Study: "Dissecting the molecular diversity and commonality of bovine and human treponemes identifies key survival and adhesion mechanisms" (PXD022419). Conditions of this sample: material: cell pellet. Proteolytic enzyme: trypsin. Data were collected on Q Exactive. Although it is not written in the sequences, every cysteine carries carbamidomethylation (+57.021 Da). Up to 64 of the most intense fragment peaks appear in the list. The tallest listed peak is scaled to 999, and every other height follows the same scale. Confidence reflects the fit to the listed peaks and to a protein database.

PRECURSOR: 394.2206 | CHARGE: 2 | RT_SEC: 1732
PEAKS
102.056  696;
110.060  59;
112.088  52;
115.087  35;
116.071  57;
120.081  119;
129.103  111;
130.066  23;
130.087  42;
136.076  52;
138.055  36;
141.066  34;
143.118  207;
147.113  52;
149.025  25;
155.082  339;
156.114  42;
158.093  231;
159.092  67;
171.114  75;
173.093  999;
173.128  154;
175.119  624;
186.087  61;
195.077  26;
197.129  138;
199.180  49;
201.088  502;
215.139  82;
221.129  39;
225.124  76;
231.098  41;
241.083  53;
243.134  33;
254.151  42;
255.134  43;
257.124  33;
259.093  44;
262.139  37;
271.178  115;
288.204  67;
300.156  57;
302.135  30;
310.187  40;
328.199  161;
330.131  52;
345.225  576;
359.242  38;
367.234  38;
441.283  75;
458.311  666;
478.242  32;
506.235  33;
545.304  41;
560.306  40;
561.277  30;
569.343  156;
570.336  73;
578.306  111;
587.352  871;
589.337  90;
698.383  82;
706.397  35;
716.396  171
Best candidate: AEELGIR (likely); or AEELGLR (unlikely)
Assignments, taking the likeliest candidate: y1 175.119, y2 288.204, y3 345.225, y4 458.311, y5 587.352, y6 716.396, b2 201.088, b3 330.131, y1-NH3 158.093, y2-NH3 271.178, y3-NH3 328.199, y4-NH3 441.283, y5-H2O 569.343, y6-H2O 698.383, a2 173.093, a3 302.135, internal LG-CO 143.118, internal LG 171.114, internal EL-CO 215.139, internal EL-H2O 225.124, internal EE-CO 231.098, internal EE-H2O 241.083, internal EL 243.134, internal EE 259.093, internal ELG 300.156, E immonium 102.056, R-NH3 immonium 112.088